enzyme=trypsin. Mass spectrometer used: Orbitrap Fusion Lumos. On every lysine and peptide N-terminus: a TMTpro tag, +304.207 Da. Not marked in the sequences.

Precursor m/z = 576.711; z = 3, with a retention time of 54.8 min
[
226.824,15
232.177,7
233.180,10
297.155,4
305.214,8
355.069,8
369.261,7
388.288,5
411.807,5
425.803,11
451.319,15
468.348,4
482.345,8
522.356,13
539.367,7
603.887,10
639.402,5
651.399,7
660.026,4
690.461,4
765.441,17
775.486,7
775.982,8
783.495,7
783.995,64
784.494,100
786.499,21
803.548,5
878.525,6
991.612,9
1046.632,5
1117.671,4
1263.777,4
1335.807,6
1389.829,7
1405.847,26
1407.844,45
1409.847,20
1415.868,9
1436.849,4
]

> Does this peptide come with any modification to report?
None.

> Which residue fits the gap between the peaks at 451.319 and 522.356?
The two peaks differ by 71.037; this matches alanine (A), residue mass 71.037.

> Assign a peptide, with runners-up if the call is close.
KLLNEAK (0.99)

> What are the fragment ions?
tag ion	305.214
b1++	369.261
b2++	425.803
y1	451.319
b3++	482.345
y2	522.356
b4++	539.367
b5++	603.887
b6++	639.402
y3	651.399
y4	765.441
y5	878.525
y6	991.612

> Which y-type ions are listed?
y1, y2, y3, y4, y5 and y6.

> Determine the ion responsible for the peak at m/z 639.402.
That's b6++ at m/z 639.402, in other words the first 6 residues (KLLNEA), charge 2+.

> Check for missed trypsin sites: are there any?
1, C-terminal to K1.

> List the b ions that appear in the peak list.
b1, b2, b3, b4, b5 and b6.